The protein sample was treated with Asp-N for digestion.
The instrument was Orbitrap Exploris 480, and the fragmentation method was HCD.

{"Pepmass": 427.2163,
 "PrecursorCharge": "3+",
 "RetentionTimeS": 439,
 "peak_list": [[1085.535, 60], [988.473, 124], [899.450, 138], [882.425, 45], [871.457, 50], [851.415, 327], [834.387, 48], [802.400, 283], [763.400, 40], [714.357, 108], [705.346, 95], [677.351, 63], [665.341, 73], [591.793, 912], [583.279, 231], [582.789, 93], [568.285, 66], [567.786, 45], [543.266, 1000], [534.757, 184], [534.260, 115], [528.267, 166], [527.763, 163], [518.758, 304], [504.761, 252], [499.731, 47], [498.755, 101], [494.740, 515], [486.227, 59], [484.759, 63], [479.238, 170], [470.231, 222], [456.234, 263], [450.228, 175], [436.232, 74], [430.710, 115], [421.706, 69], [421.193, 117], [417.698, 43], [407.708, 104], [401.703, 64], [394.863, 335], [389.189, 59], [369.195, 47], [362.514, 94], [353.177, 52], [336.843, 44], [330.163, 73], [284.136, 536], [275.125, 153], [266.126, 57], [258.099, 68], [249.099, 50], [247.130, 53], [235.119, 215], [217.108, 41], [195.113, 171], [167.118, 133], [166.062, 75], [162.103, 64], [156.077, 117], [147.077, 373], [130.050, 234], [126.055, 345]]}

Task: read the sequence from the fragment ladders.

Precursor m/z = 427.2163, charge = 3+, neutral mass = 1278.627 Da.

y series, read from the C-terminus, starting from water plus a proton (19.018):
y1 147.077: +128.059 = Q
y2 284.136: +137.059 = H
y3 421.193: +137.057 = H
y5 714.357: +293.164 = a gap (could be H + R, in either order)
y6 851.415: +137.058 = H
y7 988.473: +137.058 = H
y8 1085.535: +97.062 = P
Last y ion to MH+: 194.10 = a gap (could be G + H, or P + P, in either order)

Result: {194.10}PHH{293.164}HHQ, incomplete where a mass is shown.

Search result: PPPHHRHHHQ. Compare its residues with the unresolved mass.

194.10 Da is PP, whose residues add up to 194.106.
293.164 Da is RH, whose residues add up to 293.160.
Total: 1278.623 Da calculated, 1278.627 Da from the precursor.

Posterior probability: 99%
Peak annotations:
  147.08 y1
  284.14 y2
  421.19 y3
  714.36 y5
  851.42 y6
  988.47 y7
  494.74 y7 2+
  330.16 y7 3+
  1085.54 y8
  543.27 y8 2+
  362.51 y8 3+
  591.79 y9 2+
  394.86 y9 3+
  195.11 b2
  498.76 b8 2+
  130.05 y1-NH3
  266.13 y2-H2O
  834.39 y6-NH3
  417.70 y6-NH3 2+
  486.23 y7-NH3 2+
  534.76 y8-NH3 2+
  583.28 y9-NH3 2+
  167.12 a2
  235.12 internal PH
  247.13 internal HH-CO
  275.13 internal HH
  568.29 internal HHRH
  665.34 internal PHHRH
  802.40 internal PHHRHH